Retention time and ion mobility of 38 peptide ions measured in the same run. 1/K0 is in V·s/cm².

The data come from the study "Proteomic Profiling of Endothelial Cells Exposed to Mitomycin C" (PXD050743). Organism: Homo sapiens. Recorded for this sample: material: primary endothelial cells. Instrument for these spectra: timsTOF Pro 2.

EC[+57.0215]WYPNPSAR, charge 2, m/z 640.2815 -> 1/K0 0.904, RT 22.3 min
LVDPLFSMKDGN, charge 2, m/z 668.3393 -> 1/K0 0.934, RT 42.7 min
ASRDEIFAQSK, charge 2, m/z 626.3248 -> 1/K0 0.913, RT 11.9 min
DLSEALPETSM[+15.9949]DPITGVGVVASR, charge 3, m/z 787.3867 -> 1/K0 1.003, RT 61.7 min
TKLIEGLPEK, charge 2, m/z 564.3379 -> 1/K0 0.892, RT 20.2 min
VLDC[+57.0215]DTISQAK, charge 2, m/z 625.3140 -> 1/K0 0.925, RT 15.2 min
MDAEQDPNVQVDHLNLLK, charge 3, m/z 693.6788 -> 1/K0 0.844, RT 36.8 min
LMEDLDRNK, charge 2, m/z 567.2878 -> 1/K0 0.893, RT 12.1 min
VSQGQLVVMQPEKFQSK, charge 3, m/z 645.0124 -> 1/K0 0.907, RT 27.9 min
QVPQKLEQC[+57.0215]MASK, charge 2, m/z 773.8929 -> 1/K0 1.054, RT 14.5 min
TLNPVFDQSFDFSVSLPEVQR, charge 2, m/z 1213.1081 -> 1/K0 1.234, RT 59.9 min
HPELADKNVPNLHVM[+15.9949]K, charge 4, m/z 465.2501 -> 1/K0 0.795, RT 16.8 min
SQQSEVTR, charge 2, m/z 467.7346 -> 1/K0 0.783, RT 5.4 min
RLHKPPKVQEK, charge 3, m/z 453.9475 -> 1/K0 0.776, RT 5.5 min
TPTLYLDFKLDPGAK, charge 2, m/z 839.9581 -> 1/K0 1.125, RT 48.5 min
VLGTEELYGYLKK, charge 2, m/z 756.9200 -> 1/K0 1.065, RT 38.2 min
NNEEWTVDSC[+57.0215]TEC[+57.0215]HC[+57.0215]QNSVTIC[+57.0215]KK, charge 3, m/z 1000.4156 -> 1/K0 1.081, RT 18.8 min
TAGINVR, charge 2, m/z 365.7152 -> 1/K0 0.725, RT 10.2 min
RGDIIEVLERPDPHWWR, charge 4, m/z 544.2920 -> 1/K0 0.843, RT 47.1 min
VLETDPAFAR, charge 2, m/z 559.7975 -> 1/K0 0.869, RT 22.1 min
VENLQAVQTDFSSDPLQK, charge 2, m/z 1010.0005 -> 1/K0 1.144, RT 38.6 min
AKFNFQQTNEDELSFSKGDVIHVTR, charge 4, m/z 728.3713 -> 1/K0 0.956, RT 35.5 min
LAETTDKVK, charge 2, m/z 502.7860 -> 1/K0 0.841, RT 6.8 min
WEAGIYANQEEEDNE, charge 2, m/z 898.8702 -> 1/K0 1.089, RT 26.4 min
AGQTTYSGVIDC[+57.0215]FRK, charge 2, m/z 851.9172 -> 1/K0 1.100, RT 27.4 min
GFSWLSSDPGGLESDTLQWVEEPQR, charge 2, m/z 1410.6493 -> 1/K0 1.343, RT 60.0 min
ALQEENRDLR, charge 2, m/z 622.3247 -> 1/K0 0.940, RT 8.4 min
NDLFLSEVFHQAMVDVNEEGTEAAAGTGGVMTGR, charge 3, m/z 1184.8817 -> 1/K0 1.104, RT 61.3 min
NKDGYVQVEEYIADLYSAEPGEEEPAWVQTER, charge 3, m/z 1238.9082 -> 1/K0 1.089, RT 58.4 min
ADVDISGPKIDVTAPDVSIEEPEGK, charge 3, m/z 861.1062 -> 1/K0 0.997, RT 42.6 min
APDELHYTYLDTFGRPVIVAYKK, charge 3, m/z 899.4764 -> 1/K0 1.003, RT 43.2 min
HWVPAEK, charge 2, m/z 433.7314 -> 1/K0 0.836, RT 9.4 min
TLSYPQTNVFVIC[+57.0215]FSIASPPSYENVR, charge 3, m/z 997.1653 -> 1/K0 1.050, RT 60.7 min
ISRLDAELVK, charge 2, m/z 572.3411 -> 1/K0 0.926, RT 20.8 min
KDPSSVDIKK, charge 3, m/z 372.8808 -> 1/K0 0.676, RT 6.8 min
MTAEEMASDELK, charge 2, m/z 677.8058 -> 1/K0 0.961, RT 24.8 min
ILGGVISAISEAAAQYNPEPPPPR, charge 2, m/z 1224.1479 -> 1/K0 1.251, RT 58.7 min
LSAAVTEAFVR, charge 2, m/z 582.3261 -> 1/K0 0.880, RT 33.5 min